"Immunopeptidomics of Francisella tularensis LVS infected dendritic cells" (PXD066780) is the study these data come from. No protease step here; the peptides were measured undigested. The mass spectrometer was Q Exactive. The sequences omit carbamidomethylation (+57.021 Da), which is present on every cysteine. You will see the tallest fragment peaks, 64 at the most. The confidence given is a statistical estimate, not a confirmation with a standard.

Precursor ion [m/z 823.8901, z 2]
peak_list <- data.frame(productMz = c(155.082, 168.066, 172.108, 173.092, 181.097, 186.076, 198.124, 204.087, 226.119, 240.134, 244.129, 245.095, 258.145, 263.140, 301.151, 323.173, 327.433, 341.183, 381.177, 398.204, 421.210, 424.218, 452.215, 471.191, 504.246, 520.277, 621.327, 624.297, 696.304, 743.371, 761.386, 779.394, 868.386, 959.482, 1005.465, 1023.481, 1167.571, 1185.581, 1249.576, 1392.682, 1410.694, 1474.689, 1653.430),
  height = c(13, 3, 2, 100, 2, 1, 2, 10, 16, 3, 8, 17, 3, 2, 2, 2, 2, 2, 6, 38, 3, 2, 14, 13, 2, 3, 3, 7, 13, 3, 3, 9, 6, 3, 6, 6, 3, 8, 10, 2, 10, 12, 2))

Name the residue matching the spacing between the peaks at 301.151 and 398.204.
A difference of 97.053 is observed; it matches proline (P), residue mass 97.053.

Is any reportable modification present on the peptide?
Yes. The peptide carries the following: oxidation on M9.

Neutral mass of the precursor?
1645.766 Da, from (m/z − 1.00728) × 2.

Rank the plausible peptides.
EKYVTSAPM[Oxidation]PEPGAPG 99%

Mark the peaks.
ion	m/z
y2-H2O	155.082
y2	173.092
y3-H2O	226.119
b2-H2O	240.134
y3	244.129
PM[Oxidation] internal	245.095
b2	258.145
YV internal	263.140
y4	301.151
PGAP internal	323.173
PEPG internal	381.177
y5	398.204
b3	421.210
PEPGA internal	452.215
PM[Oxidation]PE internal	471.191
b4	520.277
b5	621.327
y7	624.297
b7-H2O	761.386
b7	779.394
y9	868.386
b9-CH4SO	959.482
b9-H2O	1005.465
b9	1023.481
b11-CH4SO	1185.581
b11	1249.576
b14-CH4SO	1410.694
b14	1474.689

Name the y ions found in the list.
y2, y3, y4, y5, y7 and y9.

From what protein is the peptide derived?
Immunoglobulin heavy constant mu (Ighm, P01872, Mus musculus), residues 376 to 391.

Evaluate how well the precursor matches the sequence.
Calc. m/z 823.8902, error -0.1 ppm.